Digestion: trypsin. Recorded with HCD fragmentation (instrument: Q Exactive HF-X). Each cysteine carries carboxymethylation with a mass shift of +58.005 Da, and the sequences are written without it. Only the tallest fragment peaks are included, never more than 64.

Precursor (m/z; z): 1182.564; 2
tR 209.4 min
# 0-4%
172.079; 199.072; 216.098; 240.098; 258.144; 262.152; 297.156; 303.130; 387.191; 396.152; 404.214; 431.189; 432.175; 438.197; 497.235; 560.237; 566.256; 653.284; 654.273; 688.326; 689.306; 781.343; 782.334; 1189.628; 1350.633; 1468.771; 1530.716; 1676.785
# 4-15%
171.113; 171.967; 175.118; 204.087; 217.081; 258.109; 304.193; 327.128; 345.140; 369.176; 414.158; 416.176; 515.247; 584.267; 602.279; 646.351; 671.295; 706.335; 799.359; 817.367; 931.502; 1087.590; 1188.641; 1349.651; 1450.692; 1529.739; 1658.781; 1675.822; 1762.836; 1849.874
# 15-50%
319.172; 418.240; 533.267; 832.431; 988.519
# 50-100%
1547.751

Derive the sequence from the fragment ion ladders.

At charge 2+, a precursor m/z of 1182.564 gives a neutral mass of 2363.113 Da.

y series, read from the C-terminus, starting from water plus a proton (19.018):
y1 175.118: +156.100 = R
y2 262.152: +87.034 = S
y3 319.172: +57.020 = G
y4 418.240: +99.068 = V
y5 533.267: +115.027 = D
y6 646.351: +113.084 = L/I
y7 832.431: +186.080 = W
y8 931.502: +99.071 = V
y9 988.519: +57.017 = G
y10 1087.590: +99.071 = V
y11 1188.641: +101.051 = T
y12 1349.651: +161.010 = C(+58.01)
y13 1450.692: +101.041 = T
y14 1547.751: +97.059 = P
y15 1675.822: +128.071 = Q
y16 1762.836: +87.014 = S
y17 1849.874: +87.038 = S
Final y -> MH+: 514.25 = a gap (residues unknown)

From the N-terminus, the b series, with one proton (1.007) as its origin:
b2 171.113: +170.106 = a mass that would fit A + V, or G + L/I
b3 258.144: +87.031 = S
b4 387.191: +129.047 = E
b5 515.247: +128.056 = Q
b6 602.279: +87.032 = S
b7 689.306: +87.027 = S
b8 817.367: +128.061 = Q

Sequence with mass gaps: <gap 170.106>SEQSSQPTCTVGVWLDVGSR. Leu and Ile weigh the same, so both are written L.

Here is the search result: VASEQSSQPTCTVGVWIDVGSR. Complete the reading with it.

170.106: VA, 170.106 by calculation
Peptide mass: 2363.106 Da (calculated).

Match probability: 99%
Peak labels:
  175.118 y1
  262.152 y2
  319.172 y3
  418.240 y4
  533.267 y5
  646.351 y6
  832.431 y7
  931.502 y8
  988.519 y9
  1087.590 y10
  1188.641 y11
  1349.651 y12
  1450.692 y13
  1547.751 y14
  1675.822 y15
  1762.836 y16
  1849.874 y17
  171.113 b2
  258.144 b3
  387.191 b4
  515.247 b5
  602.279 b6
  689.306 b7
  817.367 b8
  1529.739 y14-18
  1530.716 y14-17
  1658.781 y15-17
  369.176 b4-18
  497.235 b5-18
  584.267 b6-18
  671.295 b7-18
  799.359 b8-18
  199.072 int SE-18
  216.098 int QS
  217.081 int SE
  240.098 int EQ-18
  258.109 int EQ
  303.130 int QSS
  327.128 int SEQ-18
  345.140 int SEQ
  416.176 int ASEQ
  431.189 int QSSQ
  432.175 int SEQS
  560.237 int PTCTV